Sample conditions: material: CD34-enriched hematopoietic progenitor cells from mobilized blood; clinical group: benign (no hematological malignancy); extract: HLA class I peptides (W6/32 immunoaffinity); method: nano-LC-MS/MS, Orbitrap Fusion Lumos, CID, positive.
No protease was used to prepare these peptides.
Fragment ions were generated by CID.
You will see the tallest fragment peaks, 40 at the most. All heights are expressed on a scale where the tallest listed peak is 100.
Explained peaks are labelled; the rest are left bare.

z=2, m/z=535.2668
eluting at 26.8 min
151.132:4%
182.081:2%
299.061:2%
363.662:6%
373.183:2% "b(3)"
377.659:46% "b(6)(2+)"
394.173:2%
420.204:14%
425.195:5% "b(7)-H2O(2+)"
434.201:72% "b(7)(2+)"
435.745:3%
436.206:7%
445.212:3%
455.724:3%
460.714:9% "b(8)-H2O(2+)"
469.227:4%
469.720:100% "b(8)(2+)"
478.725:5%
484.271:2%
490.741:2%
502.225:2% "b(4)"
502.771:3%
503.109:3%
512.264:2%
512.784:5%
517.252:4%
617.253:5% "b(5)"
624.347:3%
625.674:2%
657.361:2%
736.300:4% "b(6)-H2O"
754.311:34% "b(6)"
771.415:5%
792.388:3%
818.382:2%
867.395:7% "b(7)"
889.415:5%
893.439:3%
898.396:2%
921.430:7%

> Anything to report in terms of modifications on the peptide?
No modifications to list.

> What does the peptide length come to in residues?
Number of residues: 9.

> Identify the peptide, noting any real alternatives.
TRDEDHIAL
Confidence: 0.99

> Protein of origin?
SRSF protein kinase 1 (SRPK1, Q96SB4), residues 560 to 568.

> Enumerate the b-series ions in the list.
b3, b4, b5, b6, b7 and b8.

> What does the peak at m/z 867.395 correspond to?
m/z 867.395 corresponds to b(7), i.e. the first 7 residues (TRDEDHI), charge 1+.